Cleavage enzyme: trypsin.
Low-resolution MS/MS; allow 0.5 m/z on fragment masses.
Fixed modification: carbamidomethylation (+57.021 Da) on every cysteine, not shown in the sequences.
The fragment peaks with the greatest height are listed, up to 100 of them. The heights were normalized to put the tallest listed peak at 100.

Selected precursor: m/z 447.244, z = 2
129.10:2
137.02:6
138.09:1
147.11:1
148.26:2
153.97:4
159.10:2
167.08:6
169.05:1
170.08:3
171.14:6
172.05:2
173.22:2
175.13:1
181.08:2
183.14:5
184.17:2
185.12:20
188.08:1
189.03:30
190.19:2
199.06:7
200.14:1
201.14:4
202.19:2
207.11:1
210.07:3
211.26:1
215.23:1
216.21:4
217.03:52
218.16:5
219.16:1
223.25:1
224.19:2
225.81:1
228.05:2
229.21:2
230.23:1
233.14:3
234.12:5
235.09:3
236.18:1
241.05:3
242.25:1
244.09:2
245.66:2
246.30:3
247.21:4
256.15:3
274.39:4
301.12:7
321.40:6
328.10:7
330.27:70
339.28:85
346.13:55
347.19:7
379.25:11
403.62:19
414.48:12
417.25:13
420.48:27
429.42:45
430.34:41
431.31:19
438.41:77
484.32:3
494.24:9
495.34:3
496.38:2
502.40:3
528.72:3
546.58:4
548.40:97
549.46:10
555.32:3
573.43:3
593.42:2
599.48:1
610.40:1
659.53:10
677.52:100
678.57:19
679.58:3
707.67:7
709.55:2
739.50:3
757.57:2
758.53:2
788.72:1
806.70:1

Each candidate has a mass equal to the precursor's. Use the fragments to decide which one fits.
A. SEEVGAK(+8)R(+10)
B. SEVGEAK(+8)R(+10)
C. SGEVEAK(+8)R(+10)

A, which is SEEVGAK(+8)R(+10). b and y ions with a match: 13 for A, 10 for B and 8 for C.

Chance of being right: 0.99
Assigned peaks: 185.12 [y1]; 548.40 [y5]; 677.52 [y6]; 339.28 [y6^2]; 403.62 [y7^2]; 217.03 [b2]; 346.13 [b3]; 167.08 [y1-H2O]; 199.06 [b2-H2O]; 328.10 [b3-H2O]; 555.32 [b6-H2O]; 189.03 [a2]; 417.25 [a4]; 438.41 [p-H2O^2]; 549.46 [y5 iso1]; 678.57 [y6 iso1]